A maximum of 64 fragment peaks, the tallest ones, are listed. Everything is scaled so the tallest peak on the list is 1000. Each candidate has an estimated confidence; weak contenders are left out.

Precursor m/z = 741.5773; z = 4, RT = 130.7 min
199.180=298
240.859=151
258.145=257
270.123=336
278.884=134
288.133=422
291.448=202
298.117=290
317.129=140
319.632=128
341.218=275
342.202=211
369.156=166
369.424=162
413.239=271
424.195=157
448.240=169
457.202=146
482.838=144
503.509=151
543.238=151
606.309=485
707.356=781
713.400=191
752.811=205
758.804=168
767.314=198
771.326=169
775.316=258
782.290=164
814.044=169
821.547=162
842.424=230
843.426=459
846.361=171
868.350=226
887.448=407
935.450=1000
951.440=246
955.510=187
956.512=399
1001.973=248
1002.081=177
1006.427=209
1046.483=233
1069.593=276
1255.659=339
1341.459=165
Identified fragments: 448.240 -> y4, 606.309 -> y6, 707.356 -> y7, 935.450 -> y9, 258.145 -> y2-H2O, 1046.483 -> y10-NH3, 298.117 -> b2-H2O, 369.156 -> b3-H2O, 782.290 -> b6-H2O, 775.316 -> b13-H2O^2, 868.350 -> b14-H2O^2, 1006.427 -> b16-NH3^2, 288.133 -> a2
Interpretation: EWAM[Oxidation]EHGATHYTHWFQPMTGTTAEK, 0.60
Neutral mass: 2962.280 Da

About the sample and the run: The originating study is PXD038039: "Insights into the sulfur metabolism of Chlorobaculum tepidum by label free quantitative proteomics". The origin of the sample is Chlorobaculum tepidum TLS. Sample conditions: material: whole cell lysate; time: 20 hours post incubation. Digestion enzyme: trypsin. The technique used to fragment the peptides was HCD.